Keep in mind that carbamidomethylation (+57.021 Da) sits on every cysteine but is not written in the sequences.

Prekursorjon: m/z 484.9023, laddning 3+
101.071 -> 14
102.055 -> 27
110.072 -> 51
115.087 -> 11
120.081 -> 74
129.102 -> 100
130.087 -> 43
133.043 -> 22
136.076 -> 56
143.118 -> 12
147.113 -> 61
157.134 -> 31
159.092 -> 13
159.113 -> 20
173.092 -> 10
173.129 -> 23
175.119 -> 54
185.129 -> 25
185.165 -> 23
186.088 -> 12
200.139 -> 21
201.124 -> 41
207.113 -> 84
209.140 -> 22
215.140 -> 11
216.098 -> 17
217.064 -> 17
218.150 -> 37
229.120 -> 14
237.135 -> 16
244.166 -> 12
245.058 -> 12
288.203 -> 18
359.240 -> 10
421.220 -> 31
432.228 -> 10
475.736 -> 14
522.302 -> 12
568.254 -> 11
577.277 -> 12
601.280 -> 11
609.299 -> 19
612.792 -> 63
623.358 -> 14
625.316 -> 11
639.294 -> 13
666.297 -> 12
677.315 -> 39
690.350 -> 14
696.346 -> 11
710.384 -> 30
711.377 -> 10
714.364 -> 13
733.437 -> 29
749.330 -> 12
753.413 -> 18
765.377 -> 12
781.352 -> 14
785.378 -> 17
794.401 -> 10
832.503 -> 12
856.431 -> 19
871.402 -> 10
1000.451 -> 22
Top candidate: VEAADRDVYVCR (almost certain)
Monoisotopic mass: 1451.6827 Da | Explained intensity: 24% | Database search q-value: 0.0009 | Precursor neutral mass: 1451.685 Da
Marked peaks: 175.119 y1, 696.346 y5, 577.277 y9++, 612.792 y10++, 677.315 y11++, 229.120 b2, 856.431 b8, 475.736 y7-NH3++, 201.124 a2, 102.055 imm. E, 133.043 imm. C(cam), 136.076 imm. Y

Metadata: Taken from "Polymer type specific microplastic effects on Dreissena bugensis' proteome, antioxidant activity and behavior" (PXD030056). The sample is from Dreissena rostriformis bugensis. Sample conditions: material: digestive gland. The protein sample was treated with trypsin for digestion. The instrument in this experiment was Q Exactive HF-X.